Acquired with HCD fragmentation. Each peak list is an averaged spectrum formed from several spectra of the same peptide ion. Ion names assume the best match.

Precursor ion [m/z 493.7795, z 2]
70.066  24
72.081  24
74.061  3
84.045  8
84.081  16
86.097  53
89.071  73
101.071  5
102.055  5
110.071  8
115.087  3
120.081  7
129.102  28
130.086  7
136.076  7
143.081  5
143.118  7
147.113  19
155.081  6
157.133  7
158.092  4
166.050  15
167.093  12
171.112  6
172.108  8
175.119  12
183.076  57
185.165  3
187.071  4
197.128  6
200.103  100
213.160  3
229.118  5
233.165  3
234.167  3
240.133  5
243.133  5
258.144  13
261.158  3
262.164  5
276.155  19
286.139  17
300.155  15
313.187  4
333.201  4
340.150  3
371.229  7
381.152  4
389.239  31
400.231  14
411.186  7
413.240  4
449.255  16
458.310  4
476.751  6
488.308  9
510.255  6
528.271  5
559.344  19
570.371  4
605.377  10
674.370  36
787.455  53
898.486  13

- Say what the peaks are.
  147.113 y1, 276.155 y2, 389.239 y3, 488.308 y4, 559.344 y5, 674.370 y6, 787.455 y7, 200.103 b2, 313.187 b3, 129.102 y1-H2O, 130.086 y1-NH3, 258.144 y2-H2O, 371.229 y3-H2O, 898.486 y8-NH3, 449.255 y8-H2O 2+, 183.076 b2-NH3, 411.186 b4-NH3, 172.108 a2, 143.118 int AV-CO, 171.112 int AV, 185.165 int VL-CO, 187.071 int DA, 213.160 int VL, 229.118 int ID, 243.133 int LE, 286.139 int DAV, 300.155 int IDA, 413.240 int AVLE, 72.081 imm. V, 84.045 imm. E-H2O, 84.081 imm. K-NH3, 86.097 imm. L/I, 101.071 imm. Q, 102.055 imm. E

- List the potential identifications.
  AQIDAVLEK
Certainty: 0.99

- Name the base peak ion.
  Identity of m/z 200.103: b2 - the first 2 residues (AQ), charge 1+.

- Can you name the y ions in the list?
  y1, y2, y3, y4, y5, y6 and y7.